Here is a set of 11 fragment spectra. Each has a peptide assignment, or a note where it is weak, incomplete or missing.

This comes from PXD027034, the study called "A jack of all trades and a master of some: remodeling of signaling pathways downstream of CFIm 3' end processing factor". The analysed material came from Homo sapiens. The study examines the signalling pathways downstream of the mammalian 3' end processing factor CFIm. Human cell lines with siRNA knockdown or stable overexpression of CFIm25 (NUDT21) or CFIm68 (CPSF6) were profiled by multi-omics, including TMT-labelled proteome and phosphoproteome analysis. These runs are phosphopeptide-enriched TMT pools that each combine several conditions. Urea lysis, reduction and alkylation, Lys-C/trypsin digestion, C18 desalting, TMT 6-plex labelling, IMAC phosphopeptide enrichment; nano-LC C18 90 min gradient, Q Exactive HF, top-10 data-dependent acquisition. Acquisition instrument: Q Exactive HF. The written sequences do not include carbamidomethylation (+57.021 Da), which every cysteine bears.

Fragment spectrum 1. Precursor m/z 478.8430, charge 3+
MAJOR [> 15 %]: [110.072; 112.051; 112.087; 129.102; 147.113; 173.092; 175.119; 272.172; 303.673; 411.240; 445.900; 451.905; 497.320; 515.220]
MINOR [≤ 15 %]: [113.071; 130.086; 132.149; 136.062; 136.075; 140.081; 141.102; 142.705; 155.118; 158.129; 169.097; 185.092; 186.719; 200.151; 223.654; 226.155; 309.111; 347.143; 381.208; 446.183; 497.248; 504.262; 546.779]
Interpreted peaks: no ion series assigned
Sequence: no confident match

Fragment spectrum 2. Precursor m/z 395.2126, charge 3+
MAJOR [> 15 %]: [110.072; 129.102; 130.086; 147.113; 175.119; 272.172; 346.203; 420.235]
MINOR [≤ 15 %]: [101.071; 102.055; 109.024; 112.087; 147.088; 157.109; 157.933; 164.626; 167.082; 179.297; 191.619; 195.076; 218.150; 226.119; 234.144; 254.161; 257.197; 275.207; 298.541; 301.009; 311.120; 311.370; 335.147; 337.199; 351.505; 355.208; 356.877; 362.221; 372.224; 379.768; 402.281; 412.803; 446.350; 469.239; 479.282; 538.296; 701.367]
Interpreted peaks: y1+ 147.113 | y3+ 372.224 | b2+ 257.197 | b2++ 129.102 | y1-NH3+ 130.086 | y3-NH3+ 355.208 | y5-H3PO4+ 538.296 | y6-H3PO4+ 701.367 | y8-H3PO4++ 479.282 | Imm-Q 101.071
Sequence: KKKYPS[Phospho]PQK
Confidence: 98%
Intensity explained: 36%
Species: Homo sapiens

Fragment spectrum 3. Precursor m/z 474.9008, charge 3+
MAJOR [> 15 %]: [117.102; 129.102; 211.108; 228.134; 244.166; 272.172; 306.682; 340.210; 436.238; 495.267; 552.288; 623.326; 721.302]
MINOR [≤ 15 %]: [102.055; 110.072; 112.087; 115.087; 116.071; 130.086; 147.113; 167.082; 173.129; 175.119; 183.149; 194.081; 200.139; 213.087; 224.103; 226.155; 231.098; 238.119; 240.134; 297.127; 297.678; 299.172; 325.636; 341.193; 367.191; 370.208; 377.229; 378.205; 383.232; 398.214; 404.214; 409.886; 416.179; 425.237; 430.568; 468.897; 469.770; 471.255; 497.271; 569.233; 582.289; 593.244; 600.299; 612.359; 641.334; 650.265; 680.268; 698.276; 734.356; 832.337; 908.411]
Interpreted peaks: y1+ 147.113 | y2+ 244.166 | y5+ 569.233 | y6+ 698.276 | y8+ 908.411 | y1-H2O+ 129.102 | y1-NH3+ 130.086 | y2-H2O+ 226.155 | y4-H3PO4+ 370.208 | y5-H3PO4+ 471.255 | y6-H3PO4+ 600.299 | y6-H2O+ 680.268 | y9-H3PO4++ 469.770 | b4-H2O+ 497.271 | a1+ 102.055 | a2+ 231.098 | parent-H2O+++ 468.897
Sequence: EEKKPIETGS[Phospho]PK
Confidence: 90%
Close rivals: EEKKPIET[Phospho]GSPK (5%)
Positional isomers that this scan does not fully resolve.
Intensity explained: 23%
Species: Homo sapiens

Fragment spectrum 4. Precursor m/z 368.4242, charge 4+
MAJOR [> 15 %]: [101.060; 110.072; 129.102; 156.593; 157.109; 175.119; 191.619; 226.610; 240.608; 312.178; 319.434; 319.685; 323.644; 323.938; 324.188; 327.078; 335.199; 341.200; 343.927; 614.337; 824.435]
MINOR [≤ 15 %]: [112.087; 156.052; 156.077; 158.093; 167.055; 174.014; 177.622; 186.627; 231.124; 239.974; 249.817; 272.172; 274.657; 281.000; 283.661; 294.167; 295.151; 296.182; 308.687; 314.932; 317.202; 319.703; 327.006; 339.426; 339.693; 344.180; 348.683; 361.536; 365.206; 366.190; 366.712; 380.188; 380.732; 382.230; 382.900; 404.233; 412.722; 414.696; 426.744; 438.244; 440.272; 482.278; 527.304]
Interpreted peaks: y1+ 175.119 | y2+ 312.178 | y2++ 156.593 | y3+ 440.272 | y4+ 527.304 | y5+ 614.337 | b2++ 157.109 | b3++ 240.608 | y1-NH3+ 158.093 | y2-H2O+ 294.167 | y2-NH3+ 295.151 | b2-NH3+ 296.182 | b3-H3PO4+ 382.230 | b3-H3PO4++ 191.619 | b5-H3PO4++ 323.644 | b6-H3PO4++ 380.188 | parent-H3PO4++++ 343.927 | Imm-H 110.072 | Imm-R-NH3 112.087 | parent-H3PO4++++ isotope 344.180
Sequence: RRS[Phospho]PS[Phospho]LSSKHR
Confidence: 98%
Intensity explained: 43%
Species: Homo sapiens

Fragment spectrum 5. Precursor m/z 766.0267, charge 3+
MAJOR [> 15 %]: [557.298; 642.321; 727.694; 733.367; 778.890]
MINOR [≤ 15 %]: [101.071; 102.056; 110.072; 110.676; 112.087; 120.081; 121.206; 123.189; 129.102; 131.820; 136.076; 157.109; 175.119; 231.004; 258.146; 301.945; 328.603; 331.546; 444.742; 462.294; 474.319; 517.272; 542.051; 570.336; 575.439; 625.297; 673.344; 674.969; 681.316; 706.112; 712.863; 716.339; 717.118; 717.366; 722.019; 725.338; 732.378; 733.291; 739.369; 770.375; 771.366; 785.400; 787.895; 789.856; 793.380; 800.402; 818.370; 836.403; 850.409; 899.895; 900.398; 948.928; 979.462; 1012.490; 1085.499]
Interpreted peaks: no ion series assigned
Sequence: unassigned

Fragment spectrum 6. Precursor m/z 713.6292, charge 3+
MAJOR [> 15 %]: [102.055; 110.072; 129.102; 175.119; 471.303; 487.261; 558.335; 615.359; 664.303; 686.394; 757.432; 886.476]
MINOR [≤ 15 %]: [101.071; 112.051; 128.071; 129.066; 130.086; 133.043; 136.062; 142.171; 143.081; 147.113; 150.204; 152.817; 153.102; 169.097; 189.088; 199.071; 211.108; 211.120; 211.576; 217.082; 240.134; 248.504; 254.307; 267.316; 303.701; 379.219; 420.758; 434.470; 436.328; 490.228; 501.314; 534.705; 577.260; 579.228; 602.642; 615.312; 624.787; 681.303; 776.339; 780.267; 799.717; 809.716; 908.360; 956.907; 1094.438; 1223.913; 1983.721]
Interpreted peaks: y1+ 147.113 | y4+ 471.303 | y5+ 558.335 | y6+ 615.359 | y7+ 686.394 | y8+ 757.432 | y8++ 379.219 | y9+ 886.476 | y10++ 487.261 | y12++ 624.787 | y15++ 776.339 | y1-H2O+ 129.102 | y1-NH3+ 130.086 | y18-H3PO4++ 956.907 | b4-H3PO4+ 490.228 | b5-H3PO4+ 577.260 | b8-H3PO4+ 908.360 | b9-H3PO4++ 534.705 | int. AG-CO 101.071 | int. AG 129.066 | int. AA 143.081 | int. PA 169.097 | int. ES-CO 189.088 | int. ES-H2O 199.071 | int. ES 217.082 | Imm-E 102.055 | Imm-C(cam) 133.043
Sequence: KS[Phospho]YESSEDCSEAAGSPARK
Confidence: 90%
Intensity explained: 65%
Species: Homo sapiens

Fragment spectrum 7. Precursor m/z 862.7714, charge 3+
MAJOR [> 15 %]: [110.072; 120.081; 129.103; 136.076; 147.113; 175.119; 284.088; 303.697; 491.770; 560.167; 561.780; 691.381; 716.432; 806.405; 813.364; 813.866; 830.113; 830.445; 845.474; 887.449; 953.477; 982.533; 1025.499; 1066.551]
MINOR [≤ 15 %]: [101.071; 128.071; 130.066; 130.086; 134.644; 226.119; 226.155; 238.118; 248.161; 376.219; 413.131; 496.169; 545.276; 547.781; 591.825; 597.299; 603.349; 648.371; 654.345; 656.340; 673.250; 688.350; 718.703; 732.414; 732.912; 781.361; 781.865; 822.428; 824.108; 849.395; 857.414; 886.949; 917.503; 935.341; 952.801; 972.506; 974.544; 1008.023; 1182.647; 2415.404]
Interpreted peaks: y1+ 147.113 | y2+ 248.161 | y4+ 376.219 | y7+ 603.349 | y8+ 716.432 | y9+ 845.474 | y10+ 982.533 | y10++ 491.770 | y12+ 1182.647 | y12++ 591.825 | y13++ 648.371 | y15++ 732.414 | b6+ 656.340 | b8+ 857.414 | y1-H2O+ 129.103 | y1-NH3+ 130.086 | b10-H3PO4+ 1025.499 | b11-H3PO4++ 561.780 | b12-H3PO4++ 597.299 | b16-H3PO4++ 822.428 | b17-H3PO4++ 886.949 | parent-H3PO4+++ 830.113 | Imm-H 110.072 | y15++ isotope 732.912 | parent-H3PO4+++ isotope 830.445 | b17-H3PO4++ isotope 887.449
Sequence: SVRPTDSNVS[Phospho]PAISIHEIGAVGATK
Confidence: 98%
Intensity explained: 49%
Species: Homo sapiens

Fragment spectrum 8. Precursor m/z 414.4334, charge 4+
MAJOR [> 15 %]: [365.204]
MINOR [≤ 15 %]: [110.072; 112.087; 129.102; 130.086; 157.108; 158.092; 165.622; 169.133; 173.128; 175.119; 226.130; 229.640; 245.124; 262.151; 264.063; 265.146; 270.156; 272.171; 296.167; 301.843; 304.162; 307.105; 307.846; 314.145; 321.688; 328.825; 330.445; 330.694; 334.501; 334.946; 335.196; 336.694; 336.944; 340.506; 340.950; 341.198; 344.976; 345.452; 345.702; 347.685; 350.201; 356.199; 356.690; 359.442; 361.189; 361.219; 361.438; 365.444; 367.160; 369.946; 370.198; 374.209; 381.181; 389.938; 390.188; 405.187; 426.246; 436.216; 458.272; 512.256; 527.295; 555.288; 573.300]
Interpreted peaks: no ion series assigned
Sequence: no confident match

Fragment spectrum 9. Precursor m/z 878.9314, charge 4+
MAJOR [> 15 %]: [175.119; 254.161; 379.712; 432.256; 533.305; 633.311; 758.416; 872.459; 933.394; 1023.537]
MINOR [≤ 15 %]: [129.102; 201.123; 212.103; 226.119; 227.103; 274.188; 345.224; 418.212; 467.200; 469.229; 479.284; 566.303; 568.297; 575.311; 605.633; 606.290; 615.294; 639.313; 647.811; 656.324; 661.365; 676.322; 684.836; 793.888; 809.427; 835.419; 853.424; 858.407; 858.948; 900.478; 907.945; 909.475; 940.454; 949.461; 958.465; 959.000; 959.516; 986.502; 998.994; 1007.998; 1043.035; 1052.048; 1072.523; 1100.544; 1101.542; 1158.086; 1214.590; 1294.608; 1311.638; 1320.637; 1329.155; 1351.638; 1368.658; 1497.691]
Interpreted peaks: no ion series assigned
Sequence: no reliable match

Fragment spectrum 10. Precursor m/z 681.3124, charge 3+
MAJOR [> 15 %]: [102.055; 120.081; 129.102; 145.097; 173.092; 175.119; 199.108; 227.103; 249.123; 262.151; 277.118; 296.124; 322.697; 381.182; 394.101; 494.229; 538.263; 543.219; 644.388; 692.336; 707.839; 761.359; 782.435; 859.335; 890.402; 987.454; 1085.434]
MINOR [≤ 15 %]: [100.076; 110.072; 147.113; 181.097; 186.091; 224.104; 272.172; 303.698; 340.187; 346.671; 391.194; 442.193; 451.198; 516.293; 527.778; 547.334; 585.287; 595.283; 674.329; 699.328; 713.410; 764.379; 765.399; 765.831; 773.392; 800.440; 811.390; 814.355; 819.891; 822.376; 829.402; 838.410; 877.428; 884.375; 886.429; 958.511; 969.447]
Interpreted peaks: y1+ 147.113 | y4+ 547.334 | y5+ 644.388 | y5++ 322.697 | y6+ 811.390 | y8+ 969.447 | y14++ 765.831 | y15++ 822.376 | b2+ 173.092 | y1-H2O+ 129.102 | y6-H3PO4+ 713.410 | y7-H3PO4+ 800.440 | y9-H3PO4+ 958.511 | y15-H3PO4++ 773.392 | y17-H3PO4++ 886.429 | b4-H2O+ 381.182 | a2+ 145.097 | int. PEL 340.187 | Imm-E 102.055 | Imm-F 120.081
Sequence: ATPELGSSENSASS[Phospho]PPRFK
Confidence: 98%
Intensity explained: 28%
Species: Homo sapiens

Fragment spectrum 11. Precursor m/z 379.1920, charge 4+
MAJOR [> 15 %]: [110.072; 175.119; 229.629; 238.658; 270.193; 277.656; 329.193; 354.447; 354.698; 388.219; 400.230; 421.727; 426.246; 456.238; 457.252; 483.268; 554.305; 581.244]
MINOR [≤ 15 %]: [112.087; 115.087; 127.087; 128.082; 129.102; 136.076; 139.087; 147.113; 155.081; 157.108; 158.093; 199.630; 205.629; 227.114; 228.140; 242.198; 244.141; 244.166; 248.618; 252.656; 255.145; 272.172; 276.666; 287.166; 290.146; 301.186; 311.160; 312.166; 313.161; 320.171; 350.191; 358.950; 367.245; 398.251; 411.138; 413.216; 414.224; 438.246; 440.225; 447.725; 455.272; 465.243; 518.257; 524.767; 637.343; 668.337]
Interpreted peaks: no ion series assigned
Sequence: unknown